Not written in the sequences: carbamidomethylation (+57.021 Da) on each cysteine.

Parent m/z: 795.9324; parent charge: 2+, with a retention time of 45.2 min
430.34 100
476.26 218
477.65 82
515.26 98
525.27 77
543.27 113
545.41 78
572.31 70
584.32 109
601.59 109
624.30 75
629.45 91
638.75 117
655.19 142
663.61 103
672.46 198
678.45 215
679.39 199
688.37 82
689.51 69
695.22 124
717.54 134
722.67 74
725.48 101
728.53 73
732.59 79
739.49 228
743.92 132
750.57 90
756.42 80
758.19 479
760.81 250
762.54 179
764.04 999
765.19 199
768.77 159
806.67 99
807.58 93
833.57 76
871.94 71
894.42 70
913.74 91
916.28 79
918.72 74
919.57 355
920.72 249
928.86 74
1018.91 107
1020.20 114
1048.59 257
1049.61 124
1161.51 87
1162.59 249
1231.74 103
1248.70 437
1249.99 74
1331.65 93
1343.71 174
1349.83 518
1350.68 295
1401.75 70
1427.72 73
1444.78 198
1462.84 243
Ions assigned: 430.34 [b4], 476.26 [y4], 543.27 [b5], 672.46 [b6], 678.45 [y6], 913.74 [b8], 919.57 [y8], 920.72 [y8 13C], 1048.59 [y9], 1049.61 [y9 13C], 1248.70 [y11], 1343.71 [b12], 1349.83 [y12], 1350.68 [y12 13C], 1427.72 [b13-17], 1444.78 [b13], 1462.84 [y13]
Proposed peptide: KLTSLELQSDDITK (99%)
Formula: C68H119N17O26
Calculated monoisotopic mass: 1589.8512 Da
Share of listed intensity explained: 38%
Bonds covered: 10 of 13
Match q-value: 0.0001
Source protein: Dynein axonemal intermediate chain 1 (DNAI1, A0A8V0Y1Q2)
Order not shown by the fragments: L7-Q8, S9-D10, D11-I12

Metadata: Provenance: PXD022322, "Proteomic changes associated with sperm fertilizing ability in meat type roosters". Organism: Gallus gallus. Sample details: material: spermatozoa. The peptides come from proteins digested with trypsin. The instrument used was LTQ Orbitrap Velos. Fragment m/z values are accurate only to about 0.5.